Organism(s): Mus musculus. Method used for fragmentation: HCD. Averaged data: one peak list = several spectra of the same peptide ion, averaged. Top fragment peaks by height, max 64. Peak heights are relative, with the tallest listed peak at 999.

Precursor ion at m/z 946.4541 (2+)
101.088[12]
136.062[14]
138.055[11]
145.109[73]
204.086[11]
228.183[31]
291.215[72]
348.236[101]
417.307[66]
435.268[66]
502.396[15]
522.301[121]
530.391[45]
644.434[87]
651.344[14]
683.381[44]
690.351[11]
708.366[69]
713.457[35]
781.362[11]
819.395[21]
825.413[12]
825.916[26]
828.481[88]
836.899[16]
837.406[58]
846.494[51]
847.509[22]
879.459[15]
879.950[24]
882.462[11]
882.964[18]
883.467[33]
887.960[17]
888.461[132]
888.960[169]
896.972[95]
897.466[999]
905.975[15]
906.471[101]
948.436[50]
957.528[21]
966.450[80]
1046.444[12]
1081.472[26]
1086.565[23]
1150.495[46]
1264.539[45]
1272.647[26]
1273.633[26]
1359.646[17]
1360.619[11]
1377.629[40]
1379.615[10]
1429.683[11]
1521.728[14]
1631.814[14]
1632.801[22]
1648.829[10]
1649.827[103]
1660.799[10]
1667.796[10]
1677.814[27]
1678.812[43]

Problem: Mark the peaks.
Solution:
291.215	y1
348.236	y2
435.268	y3
522.301	y4
651.344	y5
708.366	y6
837.406	y7
966.450	y8
1081.472	y9
417.307	b1
530.391	b2
644.434	b3
690.351	y6-H2O
819.395	y7-H2O
948.436	y8-H2O
1150.495	y10-H3PO4
1264.539	y11-H3PO4
1377.629	y12-H3PO4
713.457	b4-H3PO4
828.481	b5-H3PO4
957.528	b6-H3PO4
1086.565	b7-H3PO4
502.396	a2
897.466	parent-H3PO4²⁺
145.109	whole tag

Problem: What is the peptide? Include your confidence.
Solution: (itraq4)-K(itraq4)LNS(ph)DEEGESSGK(itraq4)
Chance of being right: 0.99
Close rivals: none found

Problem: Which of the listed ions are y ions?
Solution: y1, y2, y3, y4, y5, y6, y7, y8 and y9.

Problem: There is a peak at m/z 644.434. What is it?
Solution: The peak at m/z 644.434 is the ion b3, which here means the first 3 residues (KLN), charge 1+.

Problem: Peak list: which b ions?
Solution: b1, b2 and b3.